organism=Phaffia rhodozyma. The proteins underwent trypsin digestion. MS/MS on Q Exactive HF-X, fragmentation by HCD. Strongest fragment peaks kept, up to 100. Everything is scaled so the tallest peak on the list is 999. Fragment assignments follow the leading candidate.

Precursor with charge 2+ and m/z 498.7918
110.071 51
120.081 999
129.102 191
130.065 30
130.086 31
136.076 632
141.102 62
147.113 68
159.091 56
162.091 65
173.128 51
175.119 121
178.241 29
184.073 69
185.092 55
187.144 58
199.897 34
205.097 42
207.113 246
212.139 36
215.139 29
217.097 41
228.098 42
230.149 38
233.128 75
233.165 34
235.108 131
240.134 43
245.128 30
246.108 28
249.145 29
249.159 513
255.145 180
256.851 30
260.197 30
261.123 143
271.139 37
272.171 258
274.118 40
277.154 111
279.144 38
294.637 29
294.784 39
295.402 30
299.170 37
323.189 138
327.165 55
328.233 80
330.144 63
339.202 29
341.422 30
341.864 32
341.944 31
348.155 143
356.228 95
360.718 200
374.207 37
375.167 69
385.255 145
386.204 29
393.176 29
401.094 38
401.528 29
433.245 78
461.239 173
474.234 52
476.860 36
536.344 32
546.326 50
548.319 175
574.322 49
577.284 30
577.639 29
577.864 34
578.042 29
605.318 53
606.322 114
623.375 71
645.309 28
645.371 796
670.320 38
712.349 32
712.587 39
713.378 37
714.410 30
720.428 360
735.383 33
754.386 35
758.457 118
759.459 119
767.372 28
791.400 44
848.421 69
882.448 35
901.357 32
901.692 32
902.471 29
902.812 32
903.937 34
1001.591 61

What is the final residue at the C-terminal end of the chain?
Lysine, i.e. K.

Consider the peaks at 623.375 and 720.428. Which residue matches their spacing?
Observed 97.053, residue mass 97.053, matched to proline (P).

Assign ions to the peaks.
y1-H2O = 129.102 | y1-NH3 = 130.086 | imm(Y) = 136.076 | y1 = 147.113 | a2 = 249.159 | y2 = 260.197 | b2 = 277.154 | int. PSY-H2O = 330.144 | int. PSY = 348.155 | y6 2+ = 360.718 | b3 = 374.207 | a4 = 433.245 | b4 = 461.239 | y4 = 536.344 | int. PSYLL = 574.322 | y5 = 623.375 | y6 = 720.428

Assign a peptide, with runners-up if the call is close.
YLPSYLLK - 98%

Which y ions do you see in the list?
y1, y2, y4, y5 and y6.

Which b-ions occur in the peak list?
b2, b3 and b4.